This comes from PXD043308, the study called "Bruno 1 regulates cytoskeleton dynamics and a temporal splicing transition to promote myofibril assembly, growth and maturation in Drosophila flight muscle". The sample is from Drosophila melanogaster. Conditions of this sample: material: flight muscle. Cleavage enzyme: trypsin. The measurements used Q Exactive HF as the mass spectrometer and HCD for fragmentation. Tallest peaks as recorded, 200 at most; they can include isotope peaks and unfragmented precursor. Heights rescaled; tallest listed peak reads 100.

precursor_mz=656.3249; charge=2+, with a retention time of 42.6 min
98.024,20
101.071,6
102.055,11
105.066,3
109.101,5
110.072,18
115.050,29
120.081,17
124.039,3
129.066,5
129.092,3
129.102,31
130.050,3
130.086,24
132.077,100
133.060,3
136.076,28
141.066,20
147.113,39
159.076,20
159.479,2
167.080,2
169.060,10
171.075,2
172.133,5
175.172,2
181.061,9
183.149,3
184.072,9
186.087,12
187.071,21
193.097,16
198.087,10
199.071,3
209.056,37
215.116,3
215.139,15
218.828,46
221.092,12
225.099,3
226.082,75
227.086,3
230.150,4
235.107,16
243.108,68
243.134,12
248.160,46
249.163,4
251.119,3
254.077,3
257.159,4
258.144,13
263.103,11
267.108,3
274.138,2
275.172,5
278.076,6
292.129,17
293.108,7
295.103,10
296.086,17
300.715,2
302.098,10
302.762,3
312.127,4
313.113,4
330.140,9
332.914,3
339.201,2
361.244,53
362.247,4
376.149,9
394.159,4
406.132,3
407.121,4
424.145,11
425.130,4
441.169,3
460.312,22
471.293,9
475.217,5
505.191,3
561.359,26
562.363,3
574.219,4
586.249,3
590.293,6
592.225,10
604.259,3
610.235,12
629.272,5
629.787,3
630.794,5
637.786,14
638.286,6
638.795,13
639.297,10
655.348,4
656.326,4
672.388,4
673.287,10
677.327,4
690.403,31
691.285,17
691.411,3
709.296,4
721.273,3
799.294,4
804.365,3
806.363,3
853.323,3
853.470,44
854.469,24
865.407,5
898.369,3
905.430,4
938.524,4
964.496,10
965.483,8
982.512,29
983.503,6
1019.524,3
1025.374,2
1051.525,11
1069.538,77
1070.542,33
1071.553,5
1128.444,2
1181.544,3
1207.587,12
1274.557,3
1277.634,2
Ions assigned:
y1 147.11
y2 248.16
y3 361.24
y4 460.31
y5 561.36
y6 690.40
y7 853.47
y8 982.51
y9 1069.54
b2 243.11
b3 330.14
y1-H2O 129.10
y1-NH3 130.09
y2-H2O 230.15
y6-H2O 672.39
y8-H2O 964.50
y8-NH3 965.48
y9-H2O 1051.53
y10-H2O++ 590.29
b2-H2O 225.10
b2-NH3 226.08
b3-H2O 312.13
b3-NH3 313.11
b4-H2O 441.17
a2 215.12
p++ 656.33
int. LT 215.14
int. YET-H2O 376.15
int. YET 394.16
Imm-Q 101.07
Imm-E 102.06
Imm-Y 136.08
b2-NH3 13C 227.09
y2 13C 249.16
y3 13C 362.25
y5 13C 562.36
y6 13C 691.41
y7 13C 854.47
y9 13C 1070.54
y9 13C2 1071.55
Sequences that fit:
#1 NQSEYETVLTK (prob. 99%)
Mods: none; Molecular formula: C56H90N14O22; Share of listed intensity explained: 49%; Bond coverage: 9 of 10; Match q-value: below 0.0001; Source protein: V-type proton ATPase subunit E (Vha26, P54611); Protein positions: 108-118; Neutral mass: 1310.635 Da; Order taken from the database: N1-Q2